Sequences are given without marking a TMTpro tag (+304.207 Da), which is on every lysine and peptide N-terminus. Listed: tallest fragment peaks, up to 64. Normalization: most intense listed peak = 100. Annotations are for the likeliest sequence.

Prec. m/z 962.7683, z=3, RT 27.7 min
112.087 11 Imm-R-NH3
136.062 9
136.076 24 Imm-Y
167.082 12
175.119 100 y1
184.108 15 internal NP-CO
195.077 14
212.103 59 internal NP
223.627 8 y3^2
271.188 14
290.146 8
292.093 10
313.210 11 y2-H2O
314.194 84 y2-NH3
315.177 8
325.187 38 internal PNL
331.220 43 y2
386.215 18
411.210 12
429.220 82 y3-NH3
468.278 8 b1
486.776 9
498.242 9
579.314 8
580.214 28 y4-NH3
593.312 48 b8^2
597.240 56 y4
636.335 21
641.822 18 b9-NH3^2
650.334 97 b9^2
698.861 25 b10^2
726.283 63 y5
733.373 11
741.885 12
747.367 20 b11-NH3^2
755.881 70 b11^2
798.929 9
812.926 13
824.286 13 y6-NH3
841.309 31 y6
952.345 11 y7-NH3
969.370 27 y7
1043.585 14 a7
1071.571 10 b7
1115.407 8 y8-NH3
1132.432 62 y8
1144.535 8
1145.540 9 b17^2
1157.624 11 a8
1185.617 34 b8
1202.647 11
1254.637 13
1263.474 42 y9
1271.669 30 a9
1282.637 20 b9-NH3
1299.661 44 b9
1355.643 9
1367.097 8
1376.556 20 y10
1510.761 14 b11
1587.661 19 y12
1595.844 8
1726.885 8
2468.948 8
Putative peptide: YRTTSSANNPNLMYQDEC[+47.9847]DRR
Estimated probability: 0.90
Formula: C110[13C]7H185N35[15N]2O44S2
Protein: Probable ATP-dependent RNA helicase DDX17 (DDX17, Q92841)
Location: 567-587
Protein's organism: Homo sapiens
Precursor neutral mass: 2885.283 Da

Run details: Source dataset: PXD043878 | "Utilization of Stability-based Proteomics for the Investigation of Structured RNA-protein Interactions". Taxon: Homo sapiens. Experimental condition: strain: LNCaP; material: nuclear lysate. Peptides were generated by digestion with trypsin. Acquisition: HCD on Orbitrap Exploris 480.